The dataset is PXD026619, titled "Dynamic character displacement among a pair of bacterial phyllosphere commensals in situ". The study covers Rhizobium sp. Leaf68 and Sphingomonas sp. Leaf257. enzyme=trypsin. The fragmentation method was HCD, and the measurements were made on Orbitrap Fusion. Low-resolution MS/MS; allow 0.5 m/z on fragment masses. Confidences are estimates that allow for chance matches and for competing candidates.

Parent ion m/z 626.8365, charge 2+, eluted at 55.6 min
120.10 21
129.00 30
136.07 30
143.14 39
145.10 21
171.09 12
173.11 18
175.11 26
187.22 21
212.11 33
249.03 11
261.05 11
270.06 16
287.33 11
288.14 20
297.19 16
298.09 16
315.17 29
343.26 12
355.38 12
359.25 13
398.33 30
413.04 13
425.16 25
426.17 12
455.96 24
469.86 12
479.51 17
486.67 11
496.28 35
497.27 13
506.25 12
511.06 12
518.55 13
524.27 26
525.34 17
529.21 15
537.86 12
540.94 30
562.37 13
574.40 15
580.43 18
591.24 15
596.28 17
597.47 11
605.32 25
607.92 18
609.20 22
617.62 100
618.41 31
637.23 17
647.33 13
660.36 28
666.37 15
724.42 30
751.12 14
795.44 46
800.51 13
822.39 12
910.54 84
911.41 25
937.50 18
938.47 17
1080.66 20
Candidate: ATGIDAVEHALR (prob. 99%)
PTMs: none; Precursor error: +1.0 ppm; Bond coverage: 8 of 11; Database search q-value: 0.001; Source protein: Imidazole glycerol phosphate synthase subunit HisF (hisF, A0A147I6U2); Measured neutral mass: 1251.658 Da; Order taken from the database: A1-T2, G3-I4, V7-E8
Labelled peaks:
175.11 y1
288.14 y2
359.25 y3
496.28 y4
724.42 y6
795.44 y7
398.33 y7²⁺
910.54 y8
455.96 y8²⁺
1080.66 y10
540.94 y10²⁺
173.11 b2
343.26 b4
529.21 b6
212.11 b3-H2O
145.10 a2
315.17 a4
937.50 a10
617.62 p-H2O²⁺
497.27 y4+i
911.41 y8+i